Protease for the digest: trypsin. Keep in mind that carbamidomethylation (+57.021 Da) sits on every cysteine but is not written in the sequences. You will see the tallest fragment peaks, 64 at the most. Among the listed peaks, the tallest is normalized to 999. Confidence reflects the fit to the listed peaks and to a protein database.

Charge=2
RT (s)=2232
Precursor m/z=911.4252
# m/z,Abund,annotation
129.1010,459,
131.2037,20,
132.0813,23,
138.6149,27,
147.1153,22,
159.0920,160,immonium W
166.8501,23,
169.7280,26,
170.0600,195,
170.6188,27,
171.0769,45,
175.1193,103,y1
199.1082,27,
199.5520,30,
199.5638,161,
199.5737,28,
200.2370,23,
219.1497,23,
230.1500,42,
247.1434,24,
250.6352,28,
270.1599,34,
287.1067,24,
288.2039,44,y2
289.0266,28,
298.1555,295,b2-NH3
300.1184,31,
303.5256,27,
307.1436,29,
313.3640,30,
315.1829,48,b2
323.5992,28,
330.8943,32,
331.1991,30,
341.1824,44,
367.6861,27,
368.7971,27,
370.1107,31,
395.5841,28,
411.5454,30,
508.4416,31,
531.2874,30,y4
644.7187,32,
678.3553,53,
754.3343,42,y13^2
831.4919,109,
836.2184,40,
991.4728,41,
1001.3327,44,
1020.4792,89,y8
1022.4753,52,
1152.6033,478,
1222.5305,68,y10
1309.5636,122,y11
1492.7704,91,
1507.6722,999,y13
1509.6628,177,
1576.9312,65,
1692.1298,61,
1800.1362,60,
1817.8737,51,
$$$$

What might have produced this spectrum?
WKPTSSDLCSENEIR - 99%

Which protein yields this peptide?
Titin (A0A5K4F423), residues 2517 to 2531.

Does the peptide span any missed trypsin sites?
The peptide contains none.

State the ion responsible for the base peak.
Peak at m/z 1507.6722, assigned y13: the last 13 residues (PTSSDLCSENEIR), charge 1+.

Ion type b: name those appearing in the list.
b2.